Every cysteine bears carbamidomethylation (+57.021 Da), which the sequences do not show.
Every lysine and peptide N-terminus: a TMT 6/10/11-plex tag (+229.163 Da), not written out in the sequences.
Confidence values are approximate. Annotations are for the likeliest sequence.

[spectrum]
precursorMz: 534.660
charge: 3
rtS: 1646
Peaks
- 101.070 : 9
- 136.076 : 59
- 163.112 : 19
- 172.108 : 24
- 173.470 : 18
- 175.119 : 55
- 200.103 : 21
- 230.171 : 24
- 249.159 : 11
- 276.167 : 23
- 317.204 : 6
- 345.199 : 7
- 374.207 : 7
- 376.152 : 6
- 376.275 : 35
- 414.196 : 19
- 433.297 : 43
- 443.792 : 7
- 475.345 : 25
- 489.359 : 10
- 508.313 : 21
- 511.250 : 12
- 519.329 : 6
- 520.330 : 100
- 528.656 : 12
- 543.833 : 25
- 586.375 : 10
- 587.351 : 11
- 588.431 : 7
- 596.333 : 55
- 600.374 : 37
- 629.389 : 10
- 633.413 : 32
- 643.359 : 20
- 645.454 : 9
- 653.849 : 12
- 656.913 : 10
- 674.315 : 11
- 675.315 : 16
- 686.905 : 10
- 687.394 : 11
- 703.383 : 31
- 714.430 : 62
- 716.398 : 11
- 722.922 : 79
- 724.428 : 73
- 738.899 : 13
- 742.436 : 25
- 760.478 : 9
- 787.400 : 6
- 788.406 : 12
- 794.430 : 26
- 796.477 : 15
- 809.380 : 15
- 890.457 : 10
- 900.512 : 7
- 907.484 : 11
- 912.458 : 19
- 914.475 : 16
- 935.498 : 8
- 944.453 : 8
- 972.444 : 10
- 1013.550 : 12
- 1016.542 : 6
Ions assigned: y1 = 175.119; y5 = 587.351; y6 = 716.398; y8 = 900.512; y9++ = 629.389; b1 = 345.199; b4++ = 443.792; b5++ = 508.313; b6++ = 543.833; b7++ = 600.374; b8++ = 656.913; b9++ = 714.430; a1 = 317.204; precursor-H2O+++ = 528.656; cleaved tag = 230.171
Potential peptides:
* DKALEALLDR: 99%
PTMs: only the fixed ones | Formula: C65[13C]8H126N16[15N]2O21 | Calculated monoisotopic mass: 1600.9554 Da | Explained intensity: 23% | Source protein: Uncharacterized protein (CHLRE_16g657350v5, A8J8I4) | Location: 364-373 | Protein's organism: Chlamydomonas reinhardtii

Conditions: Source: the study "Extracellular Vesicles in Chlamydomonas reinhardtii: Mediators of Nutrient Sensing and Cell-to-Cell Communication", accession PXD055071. Source species: Chlamydomonas reinhardtii. The sample: material: extracellular vesicles from culture medium. Cleaved with trypsin. MS2 spectra: HCD, acquired on Orbitrap Fusion.